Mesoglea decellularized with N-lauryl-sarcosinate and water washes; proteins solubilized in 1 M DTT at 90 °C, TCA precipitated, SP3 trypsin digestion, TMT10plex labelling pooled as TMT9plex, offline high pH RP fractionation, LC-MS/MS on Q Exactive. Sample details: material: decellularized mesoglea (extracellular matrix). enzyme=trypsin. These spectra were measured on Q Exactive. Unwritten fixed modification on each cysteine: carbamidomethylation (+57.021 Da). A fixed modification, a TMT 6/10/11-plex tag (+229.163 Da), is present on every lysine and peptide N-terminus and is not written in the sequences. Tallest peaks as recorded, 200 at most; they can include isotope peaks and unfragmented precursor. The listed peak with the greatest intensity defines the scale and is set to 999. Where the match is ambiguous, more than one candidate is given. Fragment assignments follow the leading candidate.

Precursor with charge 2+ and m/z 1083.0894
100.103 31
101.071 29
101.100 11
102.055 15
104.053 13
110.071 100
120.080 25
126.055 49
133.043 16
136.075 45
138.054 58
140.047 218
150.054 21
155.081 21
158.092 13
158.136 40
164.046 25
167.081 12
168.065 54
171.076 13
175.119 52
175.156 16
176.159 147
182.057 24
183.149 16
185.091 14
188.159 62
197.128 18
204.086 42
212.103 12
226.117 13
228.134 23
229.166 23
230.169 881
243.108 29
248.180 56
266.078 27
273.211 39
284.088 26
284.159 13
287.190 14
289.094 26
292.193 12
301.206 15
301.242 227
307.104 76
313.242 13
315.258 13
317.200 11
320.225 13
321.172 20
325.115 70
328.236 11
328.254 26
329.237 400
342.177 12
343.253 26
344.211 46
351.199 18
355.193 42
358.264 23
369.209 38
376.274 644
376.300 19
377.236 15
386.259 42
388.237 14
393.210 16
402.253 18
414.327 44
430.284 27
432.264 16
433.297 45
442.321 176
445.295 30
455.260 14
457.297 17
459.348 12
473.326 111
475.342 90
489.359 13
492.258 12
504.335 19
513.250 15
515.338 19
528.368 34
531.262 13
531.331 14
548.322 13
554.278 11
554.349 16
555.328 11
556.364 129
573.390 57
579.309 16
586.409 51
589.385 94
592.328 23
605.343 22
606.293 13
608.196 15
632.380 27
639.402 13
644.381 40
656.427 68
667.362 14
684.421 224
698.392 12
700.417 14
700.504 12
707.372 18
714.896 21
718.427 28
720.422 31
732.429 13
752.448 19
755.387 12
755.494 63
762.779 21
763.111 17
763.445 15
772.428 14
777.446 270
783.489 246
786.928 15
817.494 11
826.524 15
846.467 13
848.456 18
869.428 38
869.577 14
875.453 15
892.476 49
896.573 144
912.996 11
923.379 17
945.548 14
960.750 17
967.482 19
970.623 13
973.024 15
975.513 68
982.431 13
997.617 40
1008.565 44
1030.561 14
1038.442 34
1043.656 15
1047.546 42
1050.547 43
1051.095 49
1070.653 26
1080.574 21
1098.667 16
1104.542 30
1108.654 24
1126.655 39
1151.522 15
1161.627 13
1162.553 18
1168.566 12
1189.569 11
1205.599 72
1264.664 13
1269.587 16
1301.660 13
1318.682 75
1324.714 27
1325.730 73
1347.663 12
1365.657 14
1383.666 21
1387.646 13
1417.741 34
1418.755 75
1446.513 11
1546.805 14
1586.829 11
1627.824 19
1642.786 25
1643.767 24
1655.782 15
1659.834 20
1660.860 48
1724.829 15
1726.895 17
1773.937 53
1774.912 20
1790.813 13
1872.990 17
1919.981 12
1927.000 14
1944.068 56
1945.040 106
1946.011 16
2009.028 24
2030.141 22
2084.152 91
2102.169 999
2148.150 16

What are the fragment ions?
230.169 whole tag, 376.274 y(1), 329.237 b(1), 777.446 y(5), 783.489 b(5), 301.242 a(1), 684.421 b(4), 442.321 b(2), 896.573 b(6), 556.364 b(3), 589.385 y(3), 475.342 y(2), 1318.682 y(10)-CH4SO, 1205.599 y(9)-CH4SO, 656.427 a(4), 975.513 y(7)-CH4SO, 755.494 a(5), 892.476 y(6), 414.327 a(2), 997.617 b(7), 1126.655 b(8), 528.368 a(3), 1417.741 y(11)-CH4SO, 720.422 y(4), 101.071 Imm-Q, 1108.654 b(8)-H2O, 358.264 y(1)-H2O, 1098.667 a(8), 1269.587 y(9), 102.055 Imm-E, 875.453 y(6)-NH3, 1151.522 y(8)-NH3, 1365.657 y(10)-NH3, 455.260 internal INQV, 104.053 Imm-M, 342.177 internal NQV

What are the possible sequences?
VINQVLTEM[Oxidation]DGMNVK, very strong

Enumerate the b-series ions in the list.
b1, b2, b3, b4, b5, b6, b7 and b8.

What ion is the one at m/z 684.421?
m/z 684.421 is b(4): the first 4 residues (VINQ), charge 1+.